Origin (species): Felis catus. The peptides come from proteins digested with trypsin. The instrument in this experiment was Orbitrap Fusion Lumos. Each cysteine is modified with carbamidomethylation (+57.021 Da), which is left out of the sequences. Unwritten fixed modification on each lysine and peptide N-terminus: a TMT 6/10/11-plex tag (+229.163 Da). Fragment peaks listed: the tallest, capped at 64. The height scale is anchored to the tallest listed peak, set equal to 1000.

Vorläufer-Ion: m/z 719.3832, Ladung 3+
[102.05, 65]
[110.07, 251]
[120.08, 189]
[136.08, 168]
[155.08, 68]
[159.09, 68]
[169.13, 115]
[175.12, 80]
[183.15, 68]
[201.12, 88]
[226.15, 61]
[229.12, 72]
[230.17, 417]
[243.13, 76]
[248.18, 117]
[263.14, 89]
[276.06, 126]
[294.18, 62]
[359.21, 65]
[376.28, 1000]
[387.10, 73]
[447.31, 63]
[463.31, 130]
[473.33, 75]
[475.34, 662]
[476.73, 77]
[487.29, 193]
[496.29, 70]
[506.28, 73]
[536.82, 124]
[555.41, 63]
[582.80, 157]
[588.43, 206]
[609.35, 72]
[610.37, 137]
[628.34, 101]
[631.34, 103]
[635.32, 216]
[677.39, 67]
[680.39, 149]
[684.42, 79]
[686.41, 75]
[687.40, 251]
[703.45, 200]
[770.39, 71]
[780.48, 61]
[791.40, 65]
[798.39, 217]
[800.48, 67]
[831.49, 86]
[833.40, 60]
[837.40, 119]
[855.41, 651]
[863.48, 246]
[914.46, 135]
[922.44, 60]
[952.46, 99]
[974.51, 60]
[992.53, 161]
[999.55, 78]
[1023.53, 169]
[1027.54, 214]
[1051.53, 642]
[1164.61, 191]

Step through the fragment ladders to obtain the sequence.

Neutral mass 2155.128 Da (precursor m/z 719.3832, 3+).

Here is the y series, read from the C-terminus and starting from water plus a proton (19.018):
y1 376.28: +357.26 = K(+229.16)
y2 475.34: +99.06 = V
y3 588.43: +113.09 = L/I
y4 703.45: +115.02 = D
y5 863.48: +160.03 = C(+57.02)
y6 992.53: +129.05 = E
Remainder from the last y ion to MH+: 1163.61 = a gap that this step does not resolve

The b series goes from the N-terminus, and its starting value is a proton (1.007):
b2 506.28: +505.27 = possibly E + F, after taking off the terminal +229.16
b3 635.32: +129.04 = E
b4 798.39: +163.07 = Y
b5 855.41: +57.02 = G
b6 952.46: +97.05 = P
b7 1051.53: +99.07 = V
b8 1164.61: +113.08 = L/I

Partial sequence: [gap 505.27]EYGPVLECDLVK. L = Leu or Ile.

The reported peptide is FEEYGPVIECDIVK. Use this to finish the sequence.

Gap 505.27 -> [TMT6plex]-FE (505.274)
Total: 2155.128 Da calculated, 2155.128 Da from the precursor.

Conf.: 0.99
Matched peaks:
* 376.28 = y1
* 475.34 = y2
* 855.41 = b5
* 1051.53 = b7
* 230.17 = whole tag
* 863.48 = y5
* 798.39 = b4
* 635.32 = b3
* 588.43 = y3
* 703.45 = y4
* 1164.61 = b8
* 120.08 = Imm-F
* 1023.53 = a7
* 136.08 = Imm-Y
* 992.53 = y6
* 276.06 = int CD
* 837.40 = b5-H2O
* 952.46 = b6
* 201.12 = int DI-CO
* 243.13 = int IE
* 506.28 = b2
* 229.12 = int DI
* 770.39 = a4
* 155.08 = int GP
* 102.05 = Imm-E
* 974.51 = y6-H2O